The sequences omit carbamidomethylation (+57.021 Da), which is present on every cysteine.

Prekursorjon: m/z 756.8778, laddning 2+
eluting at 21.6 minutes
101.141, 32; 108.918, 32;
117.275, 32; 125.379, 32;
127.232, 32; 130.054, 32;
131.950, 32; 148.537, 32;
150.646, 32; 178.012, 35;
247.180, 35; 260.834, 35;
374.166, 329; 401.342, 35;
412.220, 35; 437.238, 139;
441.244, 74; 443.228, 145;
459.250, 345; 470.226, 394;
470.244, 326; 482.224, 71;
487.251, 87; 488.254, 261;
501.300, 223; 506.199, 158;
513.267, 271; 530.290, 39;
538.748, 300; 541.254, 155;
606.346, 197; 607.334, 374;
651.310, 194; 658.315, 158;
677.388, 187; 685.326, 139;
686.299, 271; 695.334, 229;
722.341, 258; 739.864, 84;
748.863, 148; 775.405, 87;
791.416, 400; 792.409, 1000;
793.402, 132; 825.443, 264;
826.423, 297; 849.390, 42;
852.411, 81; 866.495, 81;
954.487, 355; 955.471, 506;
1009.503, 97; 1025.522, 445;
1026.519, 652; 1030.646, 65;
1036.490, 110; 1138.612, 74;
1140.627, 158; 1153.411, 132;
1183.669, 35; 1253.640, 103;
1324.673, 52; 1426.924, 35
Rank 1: TSANIAYN[+0.9840]ASTATVK, 75%; or TSAN[+0.9840]IAYNASTATVK, 15%
Too few site-determining ions to place the modification firmly.
Protein match: Major capsid protein (14, Q9B0A7)
Position in protein: 330-344
Protein's organism: Mycobacterium phage
Fragment annotation for the leading candidate: b4 (374.166); b5-NH3 (470.226); b5 (487.251); y5-H2O (501.300); y6 (606.346); y7 (677.388); y8 (792.409); y9 (955.471); y12 (1253.640); y13 (1324.673)

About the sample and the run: Biological source: Mycobacterium phage Bxb1. Sample conditions: material: purified phage particles; extract: SDS lysate, S-trap tryptic digest. enzyme=trypsin. Mass spectrometer: timsTOF Pro 2.